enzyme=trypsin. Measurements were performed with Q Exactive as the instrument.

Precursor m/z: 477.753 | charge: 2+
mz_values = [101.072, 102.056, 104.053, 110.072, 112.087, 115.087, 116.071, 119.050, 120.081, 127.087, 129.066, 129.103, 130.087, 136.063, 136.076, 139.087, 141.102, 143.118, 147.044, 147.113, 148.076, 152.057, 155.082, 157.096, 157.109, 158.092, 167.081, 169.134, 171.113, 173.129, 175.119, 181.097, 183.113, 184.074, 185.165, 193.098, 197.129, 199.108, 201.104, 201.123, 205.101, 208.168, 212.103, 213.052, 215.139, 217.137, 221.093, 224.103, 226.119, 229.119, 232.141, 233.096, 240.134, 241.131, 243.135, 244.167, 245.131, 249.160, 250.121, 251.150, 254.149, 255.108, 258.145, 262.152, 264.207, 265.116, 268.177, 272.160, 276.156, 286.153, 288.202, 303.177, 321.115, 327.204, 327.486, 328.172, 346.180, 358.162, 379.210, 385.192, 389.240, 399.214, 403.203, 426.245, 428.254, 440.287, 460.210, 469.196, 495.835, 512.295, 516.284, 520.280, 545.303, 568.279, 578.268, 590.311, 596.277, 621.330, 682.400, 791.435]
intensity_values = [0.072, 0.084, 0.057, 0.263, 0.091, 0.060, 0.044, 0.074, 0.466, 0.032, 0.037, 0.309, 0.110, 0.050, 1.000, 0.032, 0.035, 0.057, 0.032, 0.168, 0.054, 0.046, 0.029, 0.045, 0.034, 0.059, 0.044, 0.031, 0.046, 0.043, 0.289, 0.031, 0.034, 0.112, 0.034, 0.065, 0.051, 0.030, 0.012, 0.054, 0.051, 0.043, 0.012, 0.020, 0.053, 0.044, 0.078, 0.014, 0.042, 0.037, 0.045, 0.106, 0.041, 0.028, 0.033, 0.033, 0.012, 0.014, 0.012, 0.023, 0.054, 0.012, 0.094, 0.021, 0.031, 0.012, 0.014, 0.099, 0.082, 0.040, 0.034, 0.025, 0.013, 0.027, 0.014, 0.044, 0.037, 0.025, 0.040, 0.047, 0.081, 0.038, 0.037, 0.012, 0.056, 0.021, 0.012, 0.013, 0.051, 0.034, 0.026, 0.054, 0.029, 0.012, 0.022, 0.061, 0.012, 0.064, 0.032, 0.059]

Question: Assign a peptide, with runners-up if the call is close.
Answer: YGITMIEK, confident, 99%

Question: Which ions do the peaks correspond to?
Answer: imm Y (136.076), y1-18 (129.103), y1 (147.113), y1-17 (130.087), internal GIT (272.160), y2-18 (258.145), imm E (102.056), y2 (276.156), y3 (389.240), b2 (221.093), a2 (193.098), y5 (621.330), y7 (791.435), imm M (104.053), y4 (520.280), internal GIT-18 (254.149), internal ITM-18 (328.172), internal ITM (346.180), internal GITM (403.203)

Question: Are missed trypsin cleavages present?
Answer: No site was missed.